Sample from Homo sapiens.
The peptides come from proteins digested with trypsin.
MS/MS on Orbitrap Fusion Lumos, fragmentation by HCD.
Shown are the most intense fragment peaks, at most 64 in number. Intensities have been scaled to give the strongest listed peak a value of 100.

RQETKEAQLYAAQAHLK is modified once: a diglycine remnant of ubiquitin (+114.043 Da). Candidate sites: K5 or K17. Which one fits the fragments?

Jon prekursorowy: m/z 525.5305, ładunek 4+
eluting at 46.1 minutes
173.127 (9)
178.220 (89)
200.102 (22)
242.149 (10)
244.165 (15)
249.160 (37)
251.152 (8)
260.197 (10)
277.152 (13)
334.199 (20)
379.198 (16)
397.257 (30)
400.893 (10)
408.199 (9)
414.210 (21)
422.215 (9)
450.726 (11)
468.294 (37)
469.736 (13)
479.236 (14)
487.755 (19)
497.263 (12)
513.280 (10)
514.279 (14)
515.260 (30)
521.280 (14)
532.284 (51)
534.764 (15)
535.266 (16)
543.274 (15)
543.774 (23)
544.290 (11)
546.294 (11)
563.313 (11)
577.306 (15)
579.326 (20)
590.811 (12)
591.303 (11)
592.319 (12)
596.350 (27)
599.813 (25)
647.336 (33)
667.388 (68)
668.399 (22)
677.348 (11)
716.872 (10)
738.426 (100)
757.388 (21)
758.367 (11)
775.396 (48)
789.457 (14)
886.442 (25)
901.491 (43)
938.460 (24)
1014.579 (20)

The residue carrying it is K5: RQETK[GG]EAQLYAAQAHLK. Putting the modification on K5 matches y6 at 667.388, y7 at 738.426 and y8 at 901.491; putting it on K17 does not.

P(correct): 0.99
Peak labels: 200.102: internal-AQ, 242.149: internal-QL, 251.152: internal-HL, 260.197: y2, 334.199: y6^2, 379.198: b5^2, 397.257: y3, 408.199: internal-AQAH, 414.210: b3, 468.294: y4, 479.236: b7^2, 515.260: b4, 521.280: precursor-NH3^4, 534.764: b8-NH3^2, 535.266: b8-NH3^2 13C, 543.274: b8^2, 563.313: y10-NH3^2, 579.326: y5-NH3, 590.811: b9-H2O^2, 591.303: b9-NH3^2, 596.350: y5, 599.813: b9^2, 667.388: y6, 716.872: b11^2, 738.426: y7, 757.388: b5, 886.442: b6, 901.491: y8, 1014.579: y9